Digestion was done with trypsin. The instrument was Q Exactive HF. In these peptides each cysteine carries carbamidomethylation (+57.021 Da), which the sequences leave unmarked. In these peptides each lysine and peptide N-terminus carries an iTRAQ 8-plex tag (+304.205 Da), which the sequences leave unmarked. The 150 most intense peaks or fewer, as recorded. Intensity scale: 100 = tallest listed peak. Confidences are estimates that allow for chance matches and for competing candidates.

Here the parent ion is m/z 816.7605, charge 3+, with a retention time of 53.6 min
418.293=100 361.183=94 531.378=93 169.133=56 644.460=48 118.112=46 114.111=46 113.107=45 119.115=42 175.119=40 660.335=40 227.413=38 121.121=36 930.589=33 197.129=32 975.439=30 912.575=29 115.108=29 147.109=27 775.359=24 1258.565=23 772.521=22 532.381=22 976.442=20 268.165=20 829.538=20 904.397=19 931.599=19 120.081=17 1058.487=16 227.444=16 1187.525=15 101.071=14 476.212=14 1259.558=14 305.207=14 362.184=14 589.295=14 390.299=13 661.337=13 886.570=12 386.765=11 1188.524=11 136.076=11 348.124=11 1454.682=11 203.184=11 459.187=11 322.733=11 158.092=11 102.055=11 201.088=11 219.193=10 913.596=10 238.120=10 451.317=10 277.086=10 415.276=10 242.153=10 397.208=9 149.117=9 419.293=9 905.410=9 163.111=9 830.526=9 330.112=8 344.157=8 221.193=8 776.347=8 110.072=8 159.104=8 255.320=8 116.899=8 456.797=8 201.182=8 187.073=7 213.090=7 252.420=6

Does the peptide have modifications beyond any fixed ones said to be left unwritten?
Yes. To be listed: oxidation on M11.

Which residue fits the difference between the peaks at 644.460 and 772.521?
The gap equals 128.061 and corresponds to glutamine (Q), which has a residue mass of 128.059.

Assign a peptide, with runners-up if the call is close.
ILLQGTPVAEM[Oxidation]AEDAIDGER (prob. 99%)

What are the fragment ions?
- 175.12: y1
- 361.18: y3
- 476.21: y4
- 589.30: y5
- 660.34: y6
- 775.36: y7
- 904.40: y8
- 975.44: y9
- 418.29: b1
- 531.38: b2
- 644.46: b3
- 772.52: b4
- 829.54: b5
- 930.59: b6
- 158.09: y1-NH3
- 344.16: y3-NH3
- 459.19: y4-NH3
- 1454.68: y14-CH4SO
- 912.58: b6-H2O
- 390.30: a1
- 169.13: int PV-CO
- 187.07: int DA
- 197.13: int PV
- 201.09: int AE
- 268.17: int PVA
- 277.09: int EM[Oxidation]
- 330.11: int AEM[Oxidation]-H2O
- 348.12: int AEM[Oxidation]
- 397.21: int PVAE
- 101.07: imm(Q)
- 102.06: imm(E)
- 113.11: reporter
- 114.11: reporter
- 115.11: reporter
- 118.11: reporter
- 119.12: reporter
- 121.12: reporter
- 362.18: y3 isotope
- 419.29: b1 isotope
- 532.38: b2 isotope
- 661.34: y6 isotope
- 931.60: b6 isotope
- 976.44: y9 isotope